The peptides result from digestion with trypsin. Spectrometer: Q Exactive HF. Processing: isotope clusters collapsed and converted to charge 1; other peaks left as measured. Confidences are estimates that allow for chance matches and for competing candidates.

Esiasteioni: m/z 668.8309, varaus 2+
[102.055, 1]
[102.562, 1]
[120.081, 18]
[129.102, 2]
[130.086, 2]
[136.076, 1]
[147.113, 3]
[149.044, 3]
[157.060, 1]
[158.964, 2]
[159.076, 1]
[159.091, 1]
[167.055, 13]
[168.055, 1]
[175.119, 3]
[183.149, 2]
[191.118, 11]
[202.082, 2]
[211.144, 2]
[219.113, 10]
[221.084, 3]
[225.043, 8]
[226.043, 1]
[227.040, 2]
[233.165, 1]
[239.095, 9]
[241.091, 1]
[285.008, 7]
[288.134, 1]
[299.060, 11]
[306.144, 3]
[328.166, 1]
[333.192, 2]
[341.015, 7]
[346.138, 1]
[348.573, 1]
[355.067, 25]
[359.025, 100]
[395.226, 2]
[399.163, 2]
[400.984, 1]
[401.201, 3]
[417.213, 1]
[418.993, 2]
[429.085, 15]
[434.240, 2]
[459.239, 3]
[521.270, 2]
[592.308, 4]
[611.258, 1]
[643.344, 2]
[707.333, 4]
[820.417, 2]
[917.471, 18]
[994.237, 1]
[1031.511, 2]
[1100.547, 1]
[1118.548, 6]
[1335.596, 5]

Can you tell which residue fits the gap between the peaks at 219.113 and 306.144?
The two peaks differ by 87.031; this matches serine (S), residue mass 87.032.

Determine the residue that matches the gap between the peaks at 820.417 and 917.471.
The distance between the peaks is 97.054, which fits the residue mass of proline (P), 97.053.

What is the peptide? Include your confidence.
FASNPLDASTWK (prob. 99%)

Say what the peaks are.
120.081 = imm(F); 917.471 = y8; 191.118 = a2; 219.113 = b2; 1118.548 = y10; 707.333 = y6; 592.308 = y5; 147.113 = y1; 459.239 = y8(2+); 306.144 = b3; 1031.511 = y9; 521.270 = y4; 820.417 = y7; 129.102 = y1-18; 333.192 = y2; 434.240 = y3; 130.086 = y1-17; 159.091 = imm(W); 288.134 = b3-18; 1100.547 = y10-18; 417.213 = y3-17

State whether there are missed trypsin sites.
Missed sites: 0.